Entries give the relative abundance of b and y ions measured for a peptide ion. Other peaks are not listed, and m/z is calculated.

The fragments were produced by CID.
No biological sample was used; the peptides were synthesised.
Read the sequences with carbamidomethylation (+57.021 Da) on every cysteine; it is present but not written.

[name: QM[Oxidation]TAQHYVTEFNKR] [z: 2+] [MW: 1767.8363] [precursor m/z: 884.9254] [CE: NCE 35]
564.3253 = 2 "y4"
747.3784 = 2 "y12^2"
794.4155 = 4 "y6"
876.3669 = 100 "b7"
893.4839 = 3 "y7"
1056.5472 = 4 "y8"
1193.6062 = 3 "y9"

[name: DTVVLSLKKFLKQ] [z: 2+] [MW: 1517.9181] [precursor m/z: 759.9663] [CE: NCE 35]
275.1714 = 3 "y2"
316.1503 = 5 "b3"
388.2554 = 1 "y3"
415.2187 = 7 "b4"
528.3028 = 3 "b5"
535.3239 = 3 "y4"
552.8606 = 4 "y9^2"
602.3948 = 5 "y10^2"
615.3348 = 2 "b6"
622.8843 = 2 "b11^2"
651.9290 = 5 "y11^2"
663.4188 = 9 "y5"
686.9318 = 100 "b12^2"
702.4529 = 10 "y12^2"
728.4189 = 2 "b7"
791.5138 = 9 "y6"
904.5978 = 6 "y7"
984.6088 = 5 "b9"
991.6299 = 16 "y8"
1104.7140 = 11 "y9"
1131.6772 = 4 "b10"
1203.7823 = 3 "y10"
1244.7612 = 15 "b11"
1372.8562 = 2 "b12"

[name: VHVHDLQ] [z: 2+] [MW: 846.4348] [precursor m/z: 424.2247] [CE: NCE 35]
147.0764 = 46 "y1"
237.1346 = 33 "b2"
260.1605 = 17 "y2"
294.6481 = 2 "b5^2"
336.2030 = 6 "b3"
351.1901 = 22 "b6^2"
374.6905 = 28 "y6^2"
375.1874 = 20 "y3"
473.2619 = 13 "b4"
512.2463 = 5 "y4"
588.2889 = 35 "b5"
611.3148 = 31 "y5"
701.3729 = 100 "b6"
748.3737 = 2 "y6"

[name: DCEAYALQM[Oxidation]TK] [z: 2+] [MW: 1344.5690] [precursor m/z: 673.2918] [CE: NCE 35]
248.1605 = 7 "y2"
276.0649 = 24 "b2"
395.1959 = 32 "y3"
405.1075 = 19 "b3"
476.1446 = 45 "b4"
523.2545 = 65 "y4"
535.7630 = 2 "y9^2"
615.7783 = 9 "y10^2"
636.3385 = 65 "y5"
639.2079 = 48 "b5"
707.3756 = 100 "y6"
710.2450 = 40 "b6"
823.3291 = 53 "b7"
870.4390 = 92 "y7"
941.4761 = 36 "y8"
951.3876 = 16 "b8"
1070.5187 = 28 "y9"
1098.4231 = 8 "b9"
1199.4707 = 11 "b10"

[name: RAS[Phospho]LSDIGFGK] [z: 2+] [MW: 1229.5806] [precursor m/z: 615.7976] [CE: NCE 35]
204.1343 = 7 "y2"
228.1455 = 12 "b2"
298.1336 = 2 "b5^2"
351.2027 = 8 "y3"
355.6471 = 1 "b6^2"
395.1439 = 2 "b3"
408.2242 = 16 "y4"
440.6999 = 2 "b8^2"
502.2285 = 4 "y9^2"
508.2279 = 3 "b4"
514.2341 = 2 "b9^2"
521.3082 = 100 "y5"
537.7470 = 1 "y10^2"
542.7448 = 4 "b10^2"
595.2599 = 14 "b5"
636.3351 = 5 "y6"
710.2869 = 35 "b6"
723.3672 = 11 "y7"
823.3710 = 10 "b7"
836.4512 = 18 "y8"
880.3924 = 5 "b8"
1003.4496 = 11 "y9"
1027.4608 = 9 "b9"
1084.4823 = 5 "b10"